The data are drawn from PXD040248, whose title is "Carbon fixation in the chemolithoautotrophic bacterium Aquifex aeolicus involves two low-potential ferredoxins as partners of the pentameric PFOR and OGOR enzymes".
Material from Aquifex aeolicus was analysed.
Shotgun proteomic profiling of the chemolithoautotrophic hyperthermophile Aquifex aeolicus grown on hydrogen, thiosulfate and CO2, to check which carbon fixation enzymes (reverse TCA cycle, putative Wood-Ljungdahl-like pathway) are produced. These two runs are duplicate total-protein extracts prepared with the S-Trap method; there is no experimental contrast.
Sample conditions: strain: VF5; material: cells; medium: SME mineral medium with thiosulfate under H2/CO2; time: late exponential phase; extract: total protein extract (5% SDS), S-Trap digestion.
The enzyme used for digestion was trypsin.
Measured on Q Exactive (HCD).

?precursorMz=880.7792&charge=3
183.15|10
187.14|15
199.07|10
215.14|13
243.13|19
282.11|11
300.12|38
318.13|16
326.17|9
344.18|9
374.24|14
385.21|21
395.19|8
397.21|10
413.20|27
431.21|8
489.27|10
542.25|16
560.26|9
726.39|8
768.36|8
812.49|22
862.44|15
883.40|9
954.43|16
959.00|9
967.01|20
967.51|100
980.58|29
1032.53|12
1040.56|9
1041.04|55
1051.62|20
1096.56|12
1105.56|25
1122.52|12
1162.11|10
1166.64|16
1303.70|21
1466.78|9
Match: ESTLEFPIADAYHDAPAPLLN(deam)NLK 0.95
Mods: deamidation on N21 | Formula: C120H182N28O39 | Calculated mass: 2639.3119 Da | Mass error: +1.5 ppm | Share of listed intensity explained: 81% | Cleavages seen: 13 of 23 | From protein: Cytochrome c oxidase subunit I (coxA2, O67937) | Residues: 503-526 | Protein's organism: Aquifex aeolicus
Annotation: 967.51 is y18^2, 1041.04 is y19^2, 300.12 is b3-H2O, 980.58 is y9, 413.20 is b4-H2O, 1105.56 is y20^2, 812.49 is y7, 1303.70 is y12, 1051.62 is y10, 243.13 is int. LE, 318.13 is b3, 542.25 is b5-H2O, 1166.64 is y11, 187.14 is int. TL-CO, 862.44 is y16^2, 374.24 is y3, 215.14 is int. TL, 1096.56 is y20-H2O^2, 1032.53 is y19-NH3^2, 397.21 is int. PIAD, 199.07 is b2-H2O, 489.27 is y4, 1162.11 is y21^2, 326.17 is int. TLE-H2O, 1466.78 is y13, 560.26 is b5, 959.00 is y18-NH3^2, 344.18 is int. TLE, 431.21 is b4